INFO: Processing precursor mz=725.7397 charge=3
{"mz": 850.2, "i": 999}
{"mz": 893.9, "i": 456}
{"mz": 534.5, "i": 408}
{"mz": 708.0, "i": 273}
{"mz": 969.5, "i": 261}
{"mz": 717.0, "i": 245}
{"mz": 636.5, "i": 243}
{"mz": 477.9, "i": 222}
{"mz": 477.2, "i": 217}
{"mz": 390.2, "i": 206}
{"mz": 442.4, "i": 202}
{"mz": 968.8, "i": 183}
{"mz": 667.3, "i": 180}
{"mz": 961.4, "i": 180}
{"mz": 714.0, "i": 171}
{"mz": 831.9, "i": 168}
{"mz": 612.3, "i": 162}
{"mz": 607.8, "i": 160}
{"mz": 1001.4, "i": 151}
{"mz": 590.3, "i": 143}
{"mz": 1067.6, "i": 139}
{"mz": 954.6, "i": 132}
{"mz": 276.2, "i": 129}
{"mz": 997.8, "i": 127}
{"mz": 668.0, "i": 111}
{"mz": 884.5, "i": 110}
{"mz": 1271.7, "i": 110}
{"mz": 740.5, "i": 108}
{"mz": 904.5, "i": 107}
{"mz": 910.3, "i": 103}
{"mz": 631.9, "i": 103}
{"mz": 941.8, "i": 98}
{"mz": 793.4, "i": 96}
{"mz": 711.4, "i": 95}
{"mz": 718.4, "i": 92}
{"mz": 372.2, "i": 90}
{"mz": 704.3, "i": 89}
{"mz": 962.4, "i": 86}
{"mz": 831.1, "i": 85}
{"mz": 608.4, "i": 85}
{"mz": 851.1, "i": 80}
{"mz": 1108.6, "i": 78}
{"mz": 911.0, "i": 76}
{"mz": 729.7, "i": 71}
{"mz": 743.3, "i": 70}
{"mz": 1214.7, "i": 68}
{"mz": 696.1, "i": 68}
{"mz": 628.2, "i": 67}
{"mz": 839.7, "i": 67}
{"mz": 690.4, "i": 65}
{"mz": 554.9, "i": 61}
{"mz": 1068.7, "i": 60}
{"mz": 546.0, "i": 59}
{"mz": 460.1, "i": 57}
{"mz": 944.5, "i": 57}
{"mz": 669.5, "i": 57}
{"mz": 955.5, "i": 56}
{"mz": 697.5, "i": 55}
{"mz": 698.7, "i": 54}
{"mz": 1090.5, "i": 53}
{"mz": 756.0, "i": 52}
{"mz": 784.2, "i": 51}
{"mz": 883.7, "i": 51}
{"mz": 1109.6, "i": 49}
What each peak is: b13++ (850.2); b14++ (893.9); b8++ (534.5); b10++ (636.5); b7++ (477.9); y4 (477.2); y3 (390.2); y8 (961.4); y14++ (831.9); b4 (612.3); b9++ (607.8); b16++ (1001.4); y5 (590.3); b8 (1067.6); b7 (954.6); y2 (276.2); b14-H2O++ (884.5); b10 (1271.7); y7 (904.5); b12++ (793.4); b5 (711.4); y6 (718.4); a2 or y3-H2O (372.2); y8 isotope (962.4); y9 (1108.6); b11++ (729.7); b9 (1214.7); y9++ (554.9); b8 isotope (1068.7); y4-NH3 (460.1); y8-NH3 (944.5); b7 isotope (955.5); y9-H2O (1090.5); y9 isotope (1109.6)
Ranked matches:
1) [TMT6plex]-AVIVVQDIFGWQLSNTR (confidence 99%)
Elemental formula: C97[13C]4H160N25[15N]O27
Theoretical neutral mass: 2174.2051 Da
Error: -3.6 ppm
Share of listed intensity explained: 63%
Backbone bonds with an ion: 13 of 16
Organism: Rattus norvegicus
Precursor neutral mass: 2174.197 Da
Residues the ladder does not order: A1-I3, Q6-D7

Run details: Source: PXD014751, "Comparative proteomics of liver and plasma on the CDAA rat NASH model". The sample was obtained from Rattus norvegicus. Sample conditions: strain: Han Wistar (RjHan:WI); time: 12 weeks on diet; diet: CDAA and CSAA animals mixed in one TMT plex. Digest: trypsin. Measured on Orbitrap Fusion Lumos (CID). The fragment scans are low resolution (about ±0.5 m/z).